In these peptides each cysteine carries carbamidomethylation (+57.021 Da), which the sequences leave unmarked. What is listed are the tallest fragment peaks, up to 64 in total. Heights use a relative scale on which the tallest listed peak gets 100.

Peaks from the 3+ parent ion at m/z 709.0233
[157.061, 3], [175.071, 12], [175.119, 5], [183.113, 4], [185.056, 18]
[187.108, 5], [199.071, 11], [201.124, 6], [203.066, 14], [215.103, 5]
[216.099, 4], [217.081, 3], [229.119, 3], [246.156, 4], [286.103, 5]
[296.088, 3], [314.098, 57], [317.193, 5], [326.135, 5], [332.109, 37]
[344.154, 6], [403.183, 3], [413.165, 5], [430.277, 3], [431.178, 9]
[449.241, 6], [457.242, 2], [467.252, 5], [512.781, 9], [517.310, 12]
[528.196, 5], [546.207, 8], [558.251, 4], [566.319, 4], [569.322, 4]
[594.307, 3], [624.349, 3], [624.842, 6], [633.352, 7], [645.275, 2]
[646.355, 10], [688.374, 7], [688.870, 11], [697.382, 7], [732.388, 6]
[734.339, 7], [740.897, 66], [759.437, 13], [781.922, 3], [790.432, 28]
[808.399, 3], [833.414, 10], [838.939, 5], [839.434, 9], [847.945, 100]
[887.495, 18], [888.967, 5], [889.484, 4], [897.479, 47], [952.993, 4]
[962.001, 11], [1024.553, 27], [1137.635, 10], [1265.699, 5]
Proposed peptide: DSEVDVSQQLHQLESLAAR (99%)
Chemical formula: C88H145N27O34
Precursor mass error: +1.6 ppm
Matched intensity: 92%
Cleavages seen: 17 of 18
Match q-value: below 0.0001
Precursor neutral mass: 2124.048 Da
Stretches of unproven order: D1-S2
Peak annotations: [(847.945, "y15++"), (740.897, "y13++"), (314.098, "b3-H2O"), (897.479, "y16++"), (332.109, "b3"), (790.432, "y14++"), (1024.553, "y9"), (887.495, "y8"), (185.056, "b2-H2O"), (203.066, "b2"), (759.437, "y7"), (175.071, "a2"), (517.310, "y5"), (688.870, "y12-NH3++"), (962.001, "y17++"), (199.071, "internal SE-H2O"), (1137.635, "y10"), (646.355, "y6"), (839.434, "y15-NH3++"), (431.178, "b4"), (512.781, "y9++"), (546.207, "b5"), (697.382, "y12++"), (688.374, "y12-H2O++"), (633.352, "y11++"), (344.154, "internal SQQ"), (732.388, "y13-NH3++"), (624.842, "y11-NH3++"), (201.124, "internal SL"), (413.165, "b4-H2O"), (175.119, "y1"), (317.193, "y3"), (888.967, "y16-NH3++"), (1265.699, "y11"), (215.103, "internal VD"), (528.196, "b5-H2O"), (838.939, "y15-H2O++"), (187.108, "internal VS"), (183.113, "internal SL-H2O"), (952.993, "y17-H2O++"), (569.322, "y10++"), (216.099, "internal SQ"), (246.156, "y2"), (217.081, "internal SE"), (624.349, "y11-H2O++"), (403.183, "a4"), (781.922, "y14-NH3++"), (430.277, "y4"), (229.119, "internal EV"), (645.275, "b6"), (457.242, "internal SQQL")]

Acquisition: Conditions of this sample: organism: Synechococcus; treatment: cyanophage infection. Peptides were produced with trypsin as the protease. Spectra from Q Exactive, fragmentation method HCD.